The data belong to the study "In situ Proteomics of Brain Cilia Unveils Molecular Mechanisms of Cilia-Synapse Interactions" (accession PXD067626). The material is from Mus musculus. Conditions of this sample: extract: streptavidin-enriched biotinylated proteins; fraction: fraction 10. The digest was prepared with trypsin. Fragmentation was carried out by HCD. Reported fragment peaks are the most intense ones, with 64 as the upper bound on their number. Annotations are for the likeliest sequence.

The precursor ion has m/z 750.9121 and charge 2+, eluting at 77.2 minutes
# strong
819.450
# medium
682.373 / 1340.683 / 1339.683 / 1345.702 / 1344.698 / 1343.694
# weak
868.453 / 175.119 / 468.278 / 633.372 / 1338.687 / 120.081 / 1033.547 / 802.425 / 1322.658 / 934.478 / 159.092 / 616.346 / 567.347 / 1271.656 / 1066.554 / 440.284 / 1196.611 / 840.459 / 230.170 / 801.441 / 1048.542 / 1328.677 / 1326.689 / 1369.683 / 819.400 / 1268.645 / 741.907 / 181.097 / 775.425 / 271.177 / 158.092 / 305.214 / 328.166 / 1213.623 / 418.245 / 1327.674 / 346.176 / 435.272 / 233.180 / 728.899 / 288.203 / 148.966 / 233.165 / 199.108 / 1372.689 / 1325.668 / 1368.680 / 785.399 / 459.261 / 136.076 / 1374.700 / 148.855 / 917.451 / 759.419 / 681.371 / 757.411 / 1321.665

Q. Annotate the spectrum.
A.
| m/z | ion |
|---|---|
| 175.119 | y1 +R |
| 288.203 | y2 +L |
| 435.272 | y3 +F |
| 633.372 | y5 +PT |
| 819.450 | y6 +W |
| 934.478 | y7 +D |
| 1033.547 | y8 +V |
| 468.278 | b1 +(tmtpro)-Y |
| 567.347 | b2 +V |
| 682.373 | b3 +D |
| 868.453 | b4 +W |
| 1066.554 | b6 +PT |
| 1213.623 | b7 +F |
| 158.092 | y1-17 |
| 271.177 | y2-17 |
| 418.245 | y3-17 |
| 616.346 | y5-17 |
| 801.441 | y6-18 |
| 802.425 | y6-17 |
| 917.451 | y7-17 |
| 1048.542 | b6-18 |
| 440.284 | a1 |
| 840.459 | a4 |
| 741.907 | prec-18^2 |
| 181.097 | int(PT-18) |
| 199.108 | int(PT) |
| 328.166 | int(PTF-18) |
| 346.176 | int(PTF) |
| 459.261 | int(PTFL) |
| 120.081 | imm F |
| 136.076 | imm Y |
| 159.092 | imm W |
| 305.214 | whole tag |

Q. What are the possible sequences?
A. (tmtpro)-YVDWPTFLR (firm, 99%)